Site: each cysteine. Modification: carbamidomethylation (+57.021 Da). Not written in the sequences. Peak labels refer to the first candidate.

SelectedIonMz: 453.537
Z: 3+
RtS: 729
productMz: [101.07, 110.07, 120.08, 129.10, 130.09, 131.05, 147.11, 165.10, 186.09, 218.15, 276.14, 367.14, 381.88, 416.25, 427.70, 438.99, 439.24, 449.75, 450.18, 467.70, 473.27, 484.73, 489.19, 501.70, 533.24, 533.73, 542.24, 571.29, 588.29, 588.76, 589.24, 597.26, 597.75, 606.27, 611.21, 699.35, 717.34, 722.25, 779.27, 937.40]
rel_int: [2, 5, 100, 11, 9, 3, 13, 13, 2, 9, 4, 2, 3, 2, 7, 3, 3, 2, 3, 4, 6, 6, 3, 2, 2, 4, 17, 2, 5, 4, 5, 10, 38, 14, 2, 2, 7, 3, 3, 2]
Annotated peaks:
147.11: y1+ +K
218.15: y2+ +A
416.25: y4+ +PT
473.27: y5+ +G
588.29: y6+ +D
717.34: y7+ +E
427.70: y8++ +H
484.73: y9++ +N
542.24: y10++ +D
606.27: y11++ +Q
276.14: b2+ +FQ
129.10: y1-H2O+
130.09: y1-NH3+
533.24: y10-H2O++
533.73: y10-NH3++
597.26: y11-H2O++
367.14: DNH internal
101.07: imm Q
110.07: imm H
120.08: imm F
Proposed peptide: FQDNHEDGPTAK [0.99]
PTMs: none; Matched intensity: 70%; From protein: X-ray repair cross-complementing protein 5 (XRCC5, P13010); Position in protein: 554-565; Taxon: Homo sapiens; Measured neutral mass: 1357.589 Da; Stretches of unproven order: P9-T10

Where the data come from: The sample material stems from Homo sapiens. Note that fragmentation was by HCD.